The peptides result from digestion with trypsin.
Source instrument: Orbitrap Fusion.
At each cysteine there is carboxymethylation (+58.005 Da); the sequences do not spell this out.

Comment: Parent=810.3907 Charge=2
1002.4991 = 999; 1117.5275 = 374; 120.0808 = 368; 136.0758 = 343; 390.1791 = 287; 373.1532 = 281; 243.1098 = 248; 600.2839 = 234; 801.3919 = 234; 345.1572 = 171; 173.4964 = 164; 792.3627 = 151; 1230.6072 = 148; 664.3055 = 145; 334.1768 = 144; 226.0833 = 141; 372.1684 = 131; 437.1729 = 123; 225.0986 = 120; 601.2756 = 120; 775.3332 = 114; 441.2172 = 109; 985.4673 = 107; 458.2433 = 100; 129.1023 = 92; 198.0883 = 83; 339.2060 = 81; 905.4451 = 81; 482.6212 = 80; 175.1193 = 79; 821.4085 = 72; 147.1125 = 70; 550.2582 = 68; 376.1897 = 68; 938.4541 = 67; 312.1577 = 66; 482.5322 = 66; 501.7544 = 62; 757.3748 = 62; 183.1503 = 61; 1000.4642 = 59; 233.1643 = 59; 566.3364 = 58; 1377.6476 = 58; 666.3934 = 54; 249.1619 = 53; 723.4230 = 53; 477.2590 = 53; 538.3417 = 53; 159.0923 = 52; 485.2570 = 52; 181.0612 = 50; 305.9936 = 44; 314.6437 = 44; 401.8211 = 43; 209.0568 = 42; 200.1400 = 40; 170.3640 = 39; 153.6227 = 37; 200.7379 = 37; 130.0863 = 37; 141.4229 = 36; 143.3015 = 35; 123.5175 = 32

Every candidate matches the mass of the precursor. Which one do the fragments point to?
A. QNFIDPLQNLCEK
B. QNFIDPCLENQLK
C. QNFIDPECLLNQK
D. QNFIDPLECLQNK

Choice A, QNFIDPLQNLCEK.

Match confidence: 99%
Fragment ions:
m/z 120.0808: imm(F)
m/z 129.1023: y1-H2O+
m/z 130.0863: y1-NH3+
m/z 147.1125: y1+
m/z 225.0986: b2-H2O+
m/z 226.0833: b2-NH3+
m/z 243.1098: b2+
m/z 339.2060: int PLQ
m/z 372.1684: b3-H2O+
m/z 373.1532: b3-NH3+
m/z 376.1897: int FID
m/z 390.1791: b3+
m/z 437.1729: y3+
m/z 485.2570: b4-H2O+
m/z 501.7544: y8++
m/z 550.2582: y4+
m/z 566.3364: int PLQNL
m/z 600.2839: b5-H2O+
m/z 664.3055: y5+
m/z 775.3332: y6-NH3+
m/z 792.3627: y6+
m/z 801.3919: precursor-H2O++
m/z 905.4451: y7+
m/z 985.4673: y8-NH3+
m/z 1002.4991: y8+
m/z 1117.5275: y9+
m/z 1230.6072: y10+